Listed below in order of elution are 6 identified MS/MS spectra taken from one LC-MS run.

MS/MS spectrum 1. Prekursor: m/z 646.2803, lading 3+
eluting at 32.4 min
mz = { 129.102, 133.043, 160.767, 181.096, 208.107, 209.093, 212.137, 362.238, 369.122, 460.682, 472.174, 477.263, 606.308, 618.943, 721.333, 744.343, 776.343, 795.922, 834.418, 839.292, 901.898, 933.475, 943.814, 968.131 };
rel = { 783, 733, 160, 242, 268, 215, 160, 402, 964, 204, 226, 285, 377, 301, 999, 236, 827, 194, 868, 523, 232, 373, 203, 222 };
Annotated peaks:
129.102: y1-H2O
133.043: immonium C(cam)
208.107: b2-H2O
209.093: b2-NH3
362.238: y3
369.122: b3-NH3
477.263: y4
606.308: y5
721.333: y6
744.343: y14-CH4SO(2+)
776.343: y14(2+)
834.418: y7
839.292: b8-H2O
Candidate: QPC[Carbamidomethyl]PSDGDM[Oxidation]VIDEDKSK (90%)
PTMs: carbamidomethylation on C3 and oxidation on M9
Mass error: +0.0 ppm
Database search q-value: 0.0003
Protein's organism: Mus musculus
Order not fixed by the main ion series: Q1-C3, P4-V10, K15-K17

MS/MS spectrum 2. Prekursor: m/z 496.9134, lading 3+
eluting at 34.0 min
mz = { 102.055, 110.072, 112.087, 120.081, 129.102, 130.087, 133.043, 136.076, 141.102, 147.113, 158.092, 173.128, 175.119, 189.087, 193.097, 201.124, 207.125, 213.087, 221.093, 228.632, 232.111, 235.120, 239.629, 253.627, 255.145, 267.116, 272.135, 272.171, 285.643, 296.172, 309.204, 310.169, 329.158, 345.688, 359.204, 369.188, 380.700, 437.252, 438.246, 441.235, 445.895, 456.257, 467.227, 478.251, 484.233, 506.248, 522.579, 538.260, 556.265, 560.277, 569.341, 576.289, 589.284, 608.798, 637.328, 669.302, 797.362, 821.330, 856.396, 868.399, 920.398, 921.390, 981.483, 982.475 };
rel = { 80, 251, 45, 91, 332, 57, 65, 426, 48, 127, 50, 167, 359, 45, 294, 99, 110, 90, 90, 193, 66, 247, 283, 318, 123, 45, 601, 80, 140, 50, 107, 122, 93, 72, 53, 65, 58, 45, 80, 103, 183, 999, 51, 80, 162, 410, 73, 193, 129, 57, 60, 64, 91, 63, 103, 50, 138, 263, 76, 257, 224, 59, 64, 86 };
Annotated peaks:
112.087: immonium R-NH3
133.043: immonium C(cam)
158.092: y1-NH3
175.119: y1
228.632: y4(2+)
255.145: y2-NH3
272.171: y2
359.204: y3
438.246: y4-H2O
456.257: y4
569.341: y5
821.330: b7
856.396: b8-CH4SO
920.398: b8
Candidate: KAQM[Oxidation]C[Carbamidomethyl]ADVLPSPR (99%)
PTMs: oxidation on M4 and carbamidomethylation on C5
Mass error: -2.7 ppm
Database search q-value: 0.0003
Protein's organism: Mus musculus
Order not fixed by the main ion series: K1-D7

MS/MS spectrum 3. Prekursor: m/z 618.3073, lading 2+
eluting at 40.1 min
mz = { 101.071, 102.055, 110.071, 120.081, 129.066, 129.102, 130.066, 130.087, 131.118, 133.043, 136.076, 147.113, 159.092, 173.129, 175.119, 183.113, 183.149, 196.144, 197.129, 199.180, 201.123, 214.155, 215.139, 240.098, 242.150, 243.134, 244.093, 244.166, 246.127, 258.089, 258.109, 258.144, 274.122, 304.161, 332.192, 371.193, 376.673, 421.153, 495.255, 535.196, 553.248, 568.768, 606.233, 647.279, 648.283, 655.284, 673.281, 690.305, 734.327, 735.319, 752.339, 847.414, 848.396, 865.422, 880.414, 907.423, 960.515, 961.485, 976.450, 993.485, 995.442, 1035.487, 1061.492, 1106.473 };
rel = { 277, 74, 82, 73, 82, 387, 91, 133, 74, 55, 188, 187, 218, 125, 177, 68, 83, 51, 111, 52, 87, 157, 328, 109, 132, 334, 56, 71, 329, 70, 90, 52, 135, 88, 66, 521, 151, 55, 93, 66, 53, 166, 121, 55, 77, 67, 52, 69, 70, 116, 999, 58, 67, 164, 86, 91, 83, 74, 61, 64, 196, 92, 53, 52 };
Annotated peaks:
101.071: immonium Q
102.055: immonium E
129.102: y1-H2O
130.087: y1-NH3
133.043: immonium C(cam)
136.076: immonium Y
147.113: y1
201.123: y2-NH3
214.155: internal QI-CO
215.139: a2
240.098: internal EQ-H2O
242.150: internal QI
243.134: b2
258.089: internal PC[Carbamidomethyl]
258.109: internal EQ
332.192: y3
371.193: b3
376.673: y6(2+)
421.153: internal PC[Carbamidomethyl]Y
495.255: y4
535.196: internal PC[Carbamidomethyl]YN
553.248: y9-NH3(2+)
606.233: internal PC[Carbamidomethyl]YNA
655.284: y5
735.319: y6-NH3
752.339: y6
848.396: y7-NH3
865.422: y7
976.450: y8-NH3
993.485: y8
Candidate: IEQIPC[Carbamidomethyl]YNAK (99%)
PTMs: carbamidomethylation on C6
Mass error: -1.3 ppm
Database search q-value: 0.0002
Protein's organism: Mus musculus
Order not fixed by the main ion series: I1-E2, N8-A9

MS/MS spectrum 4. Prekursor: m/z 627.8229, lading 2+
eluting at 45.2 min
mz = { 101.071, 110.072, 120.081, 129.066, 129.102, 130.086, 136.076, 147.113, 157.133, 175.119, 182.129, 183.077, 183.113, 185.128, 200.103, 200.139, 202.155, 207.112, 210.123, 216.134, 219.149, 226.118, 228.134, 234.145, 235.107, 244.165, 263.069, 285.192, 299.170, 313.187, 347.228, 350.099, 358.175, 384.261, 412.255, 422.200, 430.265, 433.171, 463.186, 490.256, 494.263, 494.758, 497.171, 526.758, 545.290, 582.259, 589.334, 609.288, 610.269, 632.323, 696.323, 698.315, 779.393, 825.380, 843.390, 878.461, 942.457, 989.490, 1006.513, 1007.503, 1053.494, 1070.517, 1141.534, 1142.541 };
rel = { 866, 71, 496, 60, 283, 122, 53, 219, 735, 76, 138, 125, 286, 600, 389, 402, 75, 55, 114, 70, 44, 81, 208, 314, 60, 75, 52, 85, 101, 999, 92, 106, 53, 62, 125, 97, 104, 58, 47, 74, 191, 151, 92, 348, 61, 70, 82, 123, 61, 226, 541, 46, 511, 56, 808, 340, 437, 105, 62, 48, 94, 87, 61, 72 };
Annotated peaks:
101.071: immonium Q
120.081: immonium F
129.102: y1-H2O
130.086: y1-NH3
147.113: y1
157.133: a2
185.128: b2
200.103: internal AQ
200.139: internal QV-CO
207.112: internal FS-CO
216.134: y2-H2O
228.134: internal QV
234.145: y2
235.107: internal FS
263.069: internal DM[Oxidation]
285.192: a3
299.170: internal AQV
313.187: b3
347.228: y3
350.099: internal SDM[Oxidation]
384.261: a4
412.255: b4
422.200: y7(2+)
430.265: y4-CH4SO
463.186: internal SDM[Oxidation]I
494.263: y4
497.171: internal FSDM[Oxidation]
526.758: y9-H2O(2+)
545.290: y5-CH4SO
609.288: y5
632.323: y6-CH4SO
696.323: y6
779.393: y7-CH4SO
825.380: y7-H2O
843.390: y7
878.461: y8-CH4SO
942.457: y8
1006.513: y9-CH4SO
1053.494: y9-NH3
1070.517: y9
Candidate: LAQVFSDM[Oxidation]ISK (99%)
PTMs: oxidation on M8
Mass error: -1.1 ppm
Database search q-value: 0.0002
Protein's organism: Mus musculus
Order not fixed by the main ion series: L1-A2

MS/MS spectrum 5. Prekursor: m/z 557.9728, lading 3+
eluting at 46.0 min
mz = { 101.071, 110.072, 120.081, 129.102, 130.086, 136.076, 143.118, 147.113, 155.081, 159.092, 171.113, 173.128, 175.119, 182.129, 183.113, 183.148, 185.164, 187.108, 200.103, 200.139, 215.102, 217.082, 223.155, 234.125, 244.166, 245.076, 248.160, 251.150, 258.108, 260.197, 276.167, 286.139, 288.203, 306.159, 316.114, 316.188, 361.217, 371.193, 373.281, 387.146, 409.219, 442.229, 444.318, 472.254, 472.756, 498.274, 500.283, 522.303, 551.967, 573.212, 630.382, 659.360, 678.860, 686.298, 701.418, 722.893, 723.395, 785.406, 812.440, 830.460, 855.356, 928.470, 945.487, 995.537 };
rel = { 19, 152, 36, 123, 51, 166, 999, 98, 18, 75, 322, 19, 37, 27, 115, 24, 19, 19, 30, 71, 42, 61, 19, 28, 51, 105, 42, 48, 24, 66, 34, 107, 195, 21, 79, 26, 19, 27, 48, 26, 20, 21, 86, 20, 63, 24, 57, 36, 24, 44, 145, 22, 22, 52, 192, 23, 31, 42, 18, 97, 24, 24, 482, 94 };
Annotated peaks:
101.071: a1
110.072: immonium H
129.102: y1-H2O
130.086: y1-NH3
136.076: immonium Y
147.113: y1
200.139: a2
248.160: y2
409.219: b4-H2O
498.274: y9(2+)
522.303: b5-H2O
551.967: parent-H2O(3+)
659.360: b6-H2O
678.860: y12-NH3(2+)
722.893: y13(2+)
723.395: y13(2+) iso1
785.406: y7
995.537: y9
Candidate: QVAQLHPLSSYSITK (90%)
PTMs: none
Mass error: -1.6 ppm
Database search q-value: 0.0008
Protein's organism: Mus musculus
Order not fixed by the main ion series: Q1-V2, A3-H6, P7-L8, S9-I13

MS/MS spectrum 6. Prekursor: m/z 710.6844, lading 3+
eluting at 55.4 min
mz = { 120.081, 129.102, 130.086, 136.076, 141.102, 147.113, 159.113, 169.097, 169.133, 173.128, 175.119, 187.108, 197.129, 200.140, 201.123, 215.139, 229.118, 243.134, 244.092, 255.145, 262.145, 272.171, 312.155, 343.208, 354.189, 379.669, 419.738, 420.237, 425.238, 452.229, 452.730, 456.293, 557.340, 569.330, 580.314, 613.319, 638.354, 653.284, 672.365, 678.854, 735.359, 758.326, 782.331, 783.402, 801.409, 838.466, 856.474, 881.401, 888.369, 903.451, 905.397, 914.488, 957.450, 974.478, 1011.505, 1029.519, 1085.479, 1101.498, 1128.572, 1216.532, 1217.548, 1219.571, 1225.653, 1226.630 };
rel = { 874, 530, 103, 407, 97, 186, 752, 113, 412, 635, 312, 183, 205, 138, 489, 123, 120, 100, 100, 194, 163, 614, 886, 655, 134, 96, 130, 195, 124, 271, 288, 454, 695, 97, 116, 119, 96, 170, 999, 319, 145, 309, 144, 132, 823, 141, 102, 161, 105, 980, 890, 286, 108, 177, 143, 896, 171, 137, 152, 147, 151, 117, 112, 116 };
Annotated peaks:
120.081: b3-H2O(2+)
141.102: internal AP-CO
169.097: internal AP
169.133: internal PV-CO
175.119: y1
197.129: internal PV
200.140: b2
201.123: internal DL-CO
215.139: internal TI
229.118: internal DL
243.134: internal LE
244.092: internal QD
255.145: y2-NH3
272.171: y2
312.155: internal PVD
343.208: y3
379.669: b7(2+)
425.238: internal PVDL
456.293: y4
557.340: y5
613.319: y11(2+)
672.365: y6
735.359: y13-H2O(2+)
758.326: b7
783.402: y7-H2O
801.409: y7
888.369: b8-NH3
905.397: b8
914.488: y8
957.450: y17-NH3(2+)
1011.505: y9-H2O
1029.519: y9
1216.532: b11
1225.653: y11
Candidate: AKGEEQDFPVDLEDTIAPR (99%)
PTMs: none
Mass error: +1.7 ppm
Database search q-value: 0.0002
Protein's organism: Mus musculus
Order not fixed by the main ion series: A1-K2, G3-D7, P9-V10

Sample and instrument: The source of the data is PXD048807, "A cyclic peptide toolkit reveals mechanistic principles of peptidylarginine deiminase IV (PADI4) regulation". Taxon: Mus musculus. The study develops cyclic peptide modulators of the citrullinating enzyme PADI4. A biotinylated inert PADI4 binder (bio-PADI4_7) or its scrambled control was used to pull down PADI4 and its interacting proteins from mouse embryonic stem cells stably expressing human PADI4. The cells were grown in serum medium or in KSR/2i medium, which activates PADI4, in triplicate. Streptavidin pull-down with biotinylated peptides, short SDS-PAGE run, in-gel reduction/alkylation and trypsin digestion; nanoLC C18 60 min gradient, Q Exactive Plus DDA top20; Proteome Discoverer label-free quantification. Recorded for this sample: strain: E14 mouse embryonic stem cells; material: cell lysate; genotype: stable expression of human PADI4; extract: cyclic peptide pull-down. Protease used: trypsin. Ion dissociation was performed by HCD.